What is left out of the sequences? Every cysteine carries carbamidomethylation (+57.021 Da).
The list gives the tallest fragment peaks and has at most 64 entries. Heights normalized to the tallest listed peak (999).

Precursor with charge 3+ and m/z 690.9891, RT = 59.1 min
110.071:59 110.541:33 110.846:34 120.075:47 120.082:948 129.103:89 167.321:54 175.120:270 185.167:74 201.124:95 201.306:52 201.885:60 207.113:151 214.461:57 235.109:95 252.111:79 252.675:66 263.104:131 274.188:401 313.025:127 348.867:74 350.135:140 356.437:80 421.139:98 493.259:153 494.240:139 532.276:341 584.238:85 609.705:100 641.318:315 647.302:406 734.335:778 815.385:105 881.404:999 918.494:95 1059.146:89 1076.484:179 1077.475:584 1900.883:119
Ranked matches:
1. HNIQ[+0.9840]FSSFDIFSDEEVR | 0.85
2. HN[+0.9840]IQFSSFDIFSDEEVR | 0.15
Localization is not certain.
Modifications: deamidation on Q4
Intensity explained: 71%
Source protein: Glutaredoxin-3 (GLRX3, O76003)
Species: Homo sapiens
Precursor neutral mass: 2069.945 Da
Residues the ladder does not order: H1-N2, I3-Q4, F5-D9
Peak assignments (first sequence): y7+ 881.404, imm F 120.082, y6+ 734.335, b9+ 1077.475, y5+ 647.302, y2+ 274.188, y4+ 532.276, y1+ 175.120, internal-FS-CO 207.113, internal-SFD 350.135, b4+ 494.240, internal-FD 263.104, internal-FS 235.109, b2+ 252.111, imm H 110.071

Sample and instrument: Sample origin: Homo sapiens. The peptides result from digestion with trypsin. How were the ions fragmented? By HCD.